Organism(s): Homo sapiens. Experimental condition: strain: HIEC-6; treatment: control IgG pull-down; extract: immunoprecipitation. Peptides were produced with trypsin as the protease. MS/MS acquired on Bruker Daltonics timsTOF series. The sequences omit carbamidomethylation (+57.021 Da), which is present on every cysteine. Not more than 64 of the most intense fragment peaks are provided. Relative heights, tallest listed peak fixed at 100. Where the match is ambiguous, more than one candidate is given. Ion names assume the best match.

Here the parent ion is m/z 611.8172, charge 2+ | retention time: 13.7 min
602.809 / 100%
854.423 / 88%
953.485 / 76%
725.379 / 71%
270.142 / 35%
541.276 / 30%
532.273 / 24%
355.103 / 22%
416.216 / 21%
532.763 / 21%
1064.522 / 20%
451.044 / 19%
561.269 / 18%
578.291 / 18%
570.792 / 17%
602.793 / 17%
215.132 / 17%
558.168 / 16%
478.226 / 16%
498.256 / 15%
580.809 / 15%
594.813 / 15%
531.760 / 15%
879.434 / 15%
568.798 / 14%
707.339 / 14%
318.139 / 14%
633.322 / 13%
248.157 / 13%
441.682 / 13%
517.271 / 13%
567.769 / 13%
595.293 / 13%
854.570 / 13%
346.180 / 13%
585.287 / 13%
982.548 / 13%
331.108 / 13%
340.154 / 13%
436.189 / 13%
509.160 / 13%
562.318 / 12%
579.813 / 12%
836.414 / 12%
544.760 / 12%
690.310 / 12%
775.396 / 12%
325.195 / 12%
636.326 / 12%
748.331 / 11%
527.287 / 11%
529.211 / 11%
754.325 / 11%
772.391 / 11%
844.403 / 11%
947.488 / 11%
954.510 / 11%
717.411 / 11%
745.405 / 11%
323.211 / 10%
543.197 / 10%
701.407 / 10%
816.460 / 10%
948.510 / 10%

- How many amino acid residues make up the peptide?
  It contains 10 residues.

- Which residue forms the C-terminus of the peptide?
  The residue is lysine (K).

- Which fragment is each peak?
  248.157 [y2 +TK]; 562.318 [y5 +KGE]; 725.379 [y6 +Y]; 854.423 [y7 +E]; 953.485 [y8 +V]; 541.276 [y9 2+ +Q]; 270.142 [b2 +[Acetyl]-VQ]; 498.256 [b4 +VE]; 416.216 [y4-H2O]; 836.414 [y7-H2O]; 1064.522 [y9-NH3]; 532.273 [y9-H2O 2+]; 532.763 [y9-NH3 2+]; 772.391 [b6-NH3]; 602.809 [precursor-H2O 2+]; 478.226 [internal EYKG]

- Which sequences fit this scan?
  [Acetyl]-VQVEYKGETK - probable

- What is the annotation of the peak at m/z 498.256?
  m/z 498.256 is labelled b4, which refers to the first 4 residues (VQVE), charge 1+.